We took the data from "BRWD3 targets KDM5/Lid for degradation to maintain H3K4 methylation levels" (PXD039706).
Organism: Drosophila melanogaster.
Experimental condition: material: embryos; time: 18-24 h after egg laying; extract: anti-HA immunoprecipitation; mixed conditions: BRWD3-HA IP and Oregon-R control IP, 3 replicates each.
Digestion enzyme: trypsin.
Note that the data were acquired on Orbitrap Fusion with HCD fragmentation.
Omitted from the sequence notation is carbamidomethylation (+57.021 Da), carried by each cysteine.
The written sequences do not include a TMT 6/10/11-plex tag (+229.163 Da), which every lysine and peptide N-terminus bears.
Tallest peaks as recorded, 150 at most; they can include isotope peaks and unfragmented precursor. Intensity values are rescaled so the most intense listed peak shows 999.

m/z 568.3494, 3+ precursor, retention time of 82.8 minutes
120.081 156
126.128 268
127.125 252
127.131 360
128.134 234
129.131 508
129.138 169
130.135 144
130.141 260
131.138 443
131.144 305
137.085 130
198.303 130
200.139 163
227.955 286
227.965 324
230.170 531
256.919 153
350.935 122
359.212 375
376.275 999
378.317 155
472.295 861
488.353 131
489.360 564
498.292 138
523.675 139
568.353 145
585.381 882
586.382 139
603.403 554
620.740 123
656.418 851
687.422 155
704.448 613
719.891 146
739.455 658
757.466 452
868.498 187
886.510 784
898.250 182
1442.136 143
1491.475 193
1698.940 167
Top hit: ELIATELTNLK 99%
Elemental formula: C71[13C]8H137N15[15N]2O23
Calculated monoisotopic mass: 1702.0282 Da
Precursor error: -1.1 ppm
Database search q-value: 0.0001
Protein: Gem-associated protein 5 (rig, Q86BY9)
Taxon: Drosophila melanogaster
Measured neutral mass: 1702.026 Da
Peak annotations:
* 376.275 = y1
* 489.360 = y2
* 603.403 = y3
* 704.448 = y4
* 359.212 = b1
* 472.295 = b2
* 585.381 = b3
* 656.418 = b4
* 757.466 = b5
* 886.510 = b6
* 687.422 = y4-NH3
* 739.455 = b5-H2O
* 868.498 = b6-H2O
* 568.353 = p+++
* 230.170 = tag ion
* 126.128 = reporter
* 127.125 = reporter
* 127.131 = reporter
* 128.134 = reporter
* 129.131 = reporter
* 129.138 = reporter
* 130.135 = reporter
* 130.141 = reporter
* 131.138 = reporter
* 131.144 = reporter
* 586.382 = b3 isotope